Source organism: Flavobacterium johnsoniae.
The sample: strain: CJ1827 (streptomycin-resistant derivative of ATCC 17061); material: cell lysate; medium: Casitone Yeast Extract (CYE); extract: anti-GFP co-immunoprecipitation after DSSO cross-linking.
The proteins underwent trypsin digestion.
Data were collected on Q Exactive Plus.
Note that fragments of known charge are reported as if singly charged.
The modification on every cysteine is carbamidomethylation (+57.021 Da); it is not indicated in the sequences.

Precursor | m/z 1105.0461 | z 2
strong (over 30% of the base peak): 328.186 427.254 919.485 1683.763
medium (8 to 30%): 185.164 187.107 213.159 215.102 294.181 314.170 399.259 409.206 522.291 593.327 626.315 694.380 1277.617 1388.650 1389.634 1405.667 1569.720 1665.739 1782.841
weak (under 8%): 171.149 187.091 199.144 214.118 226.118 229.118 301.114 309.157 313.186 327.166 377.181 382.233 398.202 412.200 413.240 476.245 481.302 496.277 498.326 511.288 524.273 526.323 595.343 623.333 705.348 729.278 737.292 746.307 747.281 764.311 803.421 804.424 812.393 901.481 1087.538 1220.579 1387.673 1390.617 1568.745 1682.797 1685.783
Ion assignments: y2 +FK (294.181); y3 +D (409.206); y4 +I (522.291); y5 +A (593.327); y6 +T (694.380); y8 +PQ (919.485); y10 +DW (1220.579); y11 +G (1277.617); y12 +Q (1405.667); y13 +Y (1568.745); y14 +N(deam) (1683.763); y15 +V (1782.841); b2 +VL (213.159); b3 +D (328.186); b4 +V (427.254); b5 +V (526.323); y8-H2O (901.481); y12-NH3 (1388.650); y14-H2O (1665.739); b6-H2O (623.333); a2 (185.164); a4 (399.259); a5 (498.326); internal VV-CO (171.149); internal DV-CO (187.107); internal VV (199.144); internal DV (215.102); internal PQ (226.118); internal LD (229.118); internal QGD (301.114); internal PQT-H2O (309.157); internal DVV (314.170); internal PQT (327.166); internal PQTA (398.202); internal WPQ (412.200); internal PQTAI (511.288); internal PQTAID (626.315)
Peptide: VLDVVN(deam)YQGDWPQTAIDFK
Confidence in the match: likely
Other candidates: VLDVVNYQ(deam)GDWPQTAIDFK (unlikely)
Observed mass: 2208.078 Da